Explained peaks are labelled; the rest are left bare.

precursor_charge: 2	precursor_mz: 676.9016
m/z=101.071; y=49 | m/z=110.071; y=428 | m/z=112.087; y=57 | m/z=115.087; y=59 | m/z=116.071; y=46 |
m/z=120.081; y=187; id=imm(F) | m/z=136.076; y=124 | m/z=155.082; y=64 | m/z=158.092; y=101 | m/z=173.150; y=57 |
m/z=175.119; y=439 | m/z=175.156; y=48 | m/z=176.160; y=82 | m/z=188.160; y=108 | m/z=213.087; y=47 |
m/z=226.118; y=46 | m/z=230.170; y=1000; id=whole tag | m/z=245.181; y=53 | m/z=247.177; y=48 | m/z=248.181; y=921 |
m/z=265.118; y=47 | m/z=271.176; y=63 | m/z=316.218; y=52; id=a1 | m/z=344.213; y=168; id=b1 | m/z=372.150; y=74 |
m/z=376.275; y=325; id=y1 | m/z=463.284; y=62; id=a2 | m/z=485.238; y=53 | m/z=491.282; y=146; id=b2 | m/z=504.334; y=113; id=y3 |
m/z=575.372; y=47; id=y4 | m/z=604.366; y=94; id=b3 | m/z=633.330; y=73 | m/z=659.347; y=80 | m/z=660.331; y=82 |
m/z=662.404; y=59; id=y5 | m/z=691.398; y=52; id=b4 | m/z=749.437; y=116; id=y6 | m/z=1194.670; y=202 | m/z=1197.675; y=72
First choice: [+229.1629]-NFLSSAGAK[+229.1629], probability 0.99
Modifications: a TMT 6/10/11-plex tag on the N-terminus and a TMT 6/10/11-plex tag on K9
Elemental formula: C55[13C]8H103N13[15N]2O17
Precursor error: +1.6 ppm
Share of listed intensity explained: 41%
Backbone bonds with an ion: 7 of 8
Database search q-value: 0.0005
From protein: Aconitate hydratase, mitochondrial (ACO2, A0A669B5M5)
Precursor neutral mass: 1351.789 Da

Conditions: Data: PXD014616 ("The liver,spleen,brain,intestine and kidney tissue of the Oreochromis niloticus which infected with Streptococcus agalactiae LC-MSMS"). The sample was taken from Oreochromis niloticus niloticus. Recorded for this sample: fraction: 10. Peptides were produced with trypsin as the protease. Peptides were fragmented with HCD and the spectra were recorded on Q Exactive.